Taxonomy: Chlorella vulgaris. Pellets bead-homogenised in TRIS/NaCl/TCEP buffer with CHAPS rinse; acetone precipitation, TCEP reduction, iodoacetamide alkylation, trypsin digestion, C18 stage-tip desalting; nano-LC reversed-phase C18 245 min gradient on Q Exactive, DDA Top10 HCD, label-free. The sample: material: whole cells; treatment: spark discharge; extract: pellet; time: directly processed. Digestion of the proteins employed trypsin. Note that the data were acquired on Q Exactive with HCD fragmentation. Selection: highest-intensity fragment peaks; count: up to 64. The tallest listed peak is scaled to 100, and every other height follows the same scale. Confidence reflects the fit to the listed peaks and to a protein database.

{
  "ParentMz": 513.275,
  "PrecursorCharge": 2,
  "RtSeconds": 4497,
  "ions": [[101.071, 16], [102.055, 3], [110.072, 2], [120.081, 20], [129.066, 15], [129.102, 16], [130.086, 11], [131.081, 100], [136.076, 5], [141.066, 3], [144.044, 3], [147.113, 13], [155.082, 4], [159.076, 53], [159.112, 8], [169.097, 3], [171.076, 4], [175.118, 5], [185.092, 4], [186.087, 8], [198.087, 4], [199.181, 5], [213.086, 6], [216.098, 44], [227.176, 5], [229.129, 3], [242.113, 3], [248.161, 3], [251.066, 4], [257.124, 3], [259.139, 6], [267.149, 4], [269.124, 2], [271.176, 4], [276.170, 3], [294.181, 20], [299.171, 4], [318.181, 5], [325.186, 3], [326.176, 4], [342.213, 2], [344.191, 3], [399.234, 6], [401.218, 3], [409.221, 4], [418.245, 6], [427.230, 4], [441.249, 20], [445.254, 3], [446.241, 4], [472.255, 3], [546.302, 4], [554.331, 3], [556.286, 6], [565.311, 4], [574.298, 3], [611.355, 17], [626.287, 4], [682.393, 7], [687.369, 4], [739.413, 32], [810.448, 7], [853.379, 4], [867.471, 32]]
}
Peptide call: SAGAGAGLFFK
ID confidence: very high
Modifications: none
Chemical formula: C48H72N12O13
Theoretical neutral mass: 1024.5342 Da
Cleavages seen: 9 of 10
Stretches of unproven order: S1-A2
Annotated peaks:
mz,ion
101.071,internal-AG-28
120.081,imm. F
129.066,internal-AG
129.102,y1-18
130.086,y1-17
131.081,a2
141.066,b2-18
147.113,y1
159.076,b2
186.087,internal-GAG
198.087,b3-18
216.098,b3
257.124,internal-AGAG
269.124,b4-18
276.170,y2-18
294.181,y2
299.171,internal-GAGL
318.181,internal-GLF
441.249,y3
554.331,y4
611.355,y5
682.393,y6
739.413,y7
810.448,y8
867.471,y9